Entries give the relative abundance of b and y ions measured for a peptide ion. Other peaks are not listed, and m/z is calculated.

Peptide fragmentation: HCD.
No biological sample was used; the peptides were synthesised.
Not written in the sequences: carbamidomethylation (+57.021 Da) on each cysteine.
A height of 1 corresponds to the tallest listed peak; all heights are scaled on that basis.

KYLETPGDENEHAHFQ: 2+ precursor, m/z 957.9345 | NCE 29
147.076 ... 0.234 y1
292.166 ... 0.165 b2
294.145 ... 0.119 y2
405.250 ... 0.222 b3
431.204 ... 0.464 y3
502.241 ... 0.217 y4
534.292 ... 0.205 b4
635.340 ... 0.496 b5
639.300 ... 0.187 y5
640.768 ... 0.328 y11(2+)
691.292 ... 0.112 y12(2+)
707.318 ... 0.123 b12(2+)
742.836 ... 0.118 b13(2+)
811.366 ... 0.626 b14(2+)
812.355 ... 0.192 y14(2+)
884.900 ... 0.420 b15(2+)
893.887 ... 0.158 y15(2+)
904.441 ... 0.120 b8
1011.428 ... 0.118 y8
1183.476 ... 0.102 y10
1280.529 ... 1.000 y11
1381.577 ... 0.193 y12
1413.628 ... 0.129 b12

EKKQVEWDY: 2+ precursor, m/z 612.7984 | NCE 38
182.081 ... 1.000 y1
258.145 ... 0.075 b2
297.108 ... 0.454 y2
386.240 ... 0.076 b3
483.187 ... 0.074 y3
514.298 ... 0.230 b4
613.367 ... 0.169 b5
742.409 ... 0.194 b6
928.489 ... 0.043 b7
967.452 ... 0.058 y7
1043.516 ... 0.060 b8

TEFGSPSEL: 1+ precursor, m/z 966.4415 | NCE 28
132.102 ... 0.002 y1
231.098 ... 0.072 b2
261.145 ... 0.046 y2
348.177 ... 0.053 y3
378.166 ... 0.024 b3
435.187 ... 0.017 b4
445.229 ... 1.000 y4
522.219 ... 0.060 b5
532.261 ... 0.104 y5
589.283 ... 0.025 y6
619.272 ... 0.014 b6
706.304 ... 0.019 b7
736.351 ... 0.098 y7
835.347 ... 0.036 b8
865.394 ... 0.003 y8

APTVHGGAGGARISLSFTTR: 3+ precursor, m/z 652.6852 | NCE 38
169.097 ... 0.158 b2
175.119 ... 0.246 y1
270.145 ... 0.211 b3
377.214 ... 0.019 y3
524.283 ... 0.051 y4
611.315 ... 0.077 y5
633.352 ... 0.029 y12(2+)
668.870 ... 0.030 y13(2+)
697.381 ... 0.165 y14(2+)
716.886 ... 0.030 b16(2+)
724.399 ... 0.050 y6
725.892 ... 1.000 y15(2+)
794.421 ... 0.801 y16(2+)
811.431 ... 0.091 y7
843.955 ... 0.176 y17(2+)
894.479 ... 0.217 y18(2+)
924.515 ... 0.077 y8
943.006 ... 0.018 y19(2+)

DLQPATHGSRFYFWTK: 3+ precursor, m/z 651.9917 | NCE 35
147.113 ... 0.431 y1
229.118 ... 0.724 b2
248.160 ... 0.479 y2
357.177 ... 0.136 b3
434.240 ... 0.193 y3
446.224 ... 0.021 y6(2+)
581.308 ... 0.099 y4
596.301 ... 0.066 y9(2+)
664.830 ... 0.186 y10(2+)
715.354 ... 0.177 y11(2+)
744.372 ... 0.024 y5
750.873 ... 0.155 y12(2+)
799.399 ... 1.000 y13(2+)
891.440 ... 0.040 y6
1047.541 ... 0.022 y7
1134.573 ... 0.030 y8
1191.595 ... 0.117 y9
1328.653 ... 0.051 y10

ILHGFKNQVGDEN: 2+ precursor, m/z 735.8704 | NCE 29
133.061 ... 0.092 y1
227.175 ... 0.070 b2
262.103 ... 0.113 y2
364.234 ... 0.521 b3
377.130 ... 0.036 y3
421.256 ... 0.110 b4
434.152 ... 0.119 y4
519.298 ... 0.113 b9(2+)
533.220 ... 0.071 y5
568.324 ... 0.106 b5
622.786 ... 1.000 y11(2+)
669.844 ... 0.138 b12(2+)
679.328 ... 0.169 y12(2+)
696.419 ... 0.055 b6
810.462 ... 0.044 b7
903.417 ... 0.057 y8
938.521 ... 0.153 b8
1037.589 ... 0.208 b9
1050.485 ... 0.060 y9
1107.506 ... 0.334 y10
1244.565 ... 0.169 y11

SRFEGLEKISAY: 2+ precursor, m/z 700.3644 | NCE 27
182.081 ... 0.240 y1
244.140 ... 0.053 b2
253.118 ... 0.146 y2
340.150 ... 0.156 y3
391.209 ... 0.023 b3
453.234 ... 0.086 y4
474.251 ... 0.114 b8(2+)
520.251 ... 0.205 b4
530.793 ... 0.929 b9(2+)
574.309 ... 0.609 b10(2+)
577.273 ... 0.066 b5
581.329 ... 0.121 y5
609.828 ... 0.758 b11(2+)
690.357 ... 0.401 b6
710.372 ... 0.053 y6
819.400 ... 1.000 b7
880.477 ... 0.045 y8
947.495 ... 0.677 b8
1060.579 ... 0.363 b9
1147.611 ... 0.049 b10
1156.589 ... 0.048 y10

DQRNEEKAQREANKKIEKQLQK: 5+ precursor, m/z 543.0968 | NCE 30
147.113 ... 0.827 y1
244.093 ... 0.163 b2
322.143 ... 0.225 b5(2+)
322.708 ... 0.112 y5(2+)
386.665 ... 0.126 b6(2+)
388.255 ... 0.153 y3
400.194 ... 0.104 b3
419.209 ... 0.089 b10(3+)
443.771 ... 0.234 y7(2+)
507.819 ... 0.149 y8(2+)
516.314 ... 0.244 y4
566.615 ... 0.312 b14(3+)
581.008 ... 0.166 y14(3+)
604.687 ... 1.000 y15(3+)
609.314 ... 0.620 b15(3+)
643.279 ... 0.645 b5
644.409 ... 0.216 y5
647.385 ... 0.638 y16(3+)
690.399 ... 0.400 y17(3+)
732.721 ... 0.157 b18(3+)
772.322 ... 0.220 b6
773.452 ... 0.263 y6
775.407 ... 0.178 b19(3+)
813.102 ... 0.291 b20(3+)
886.536 ... 0.213 y7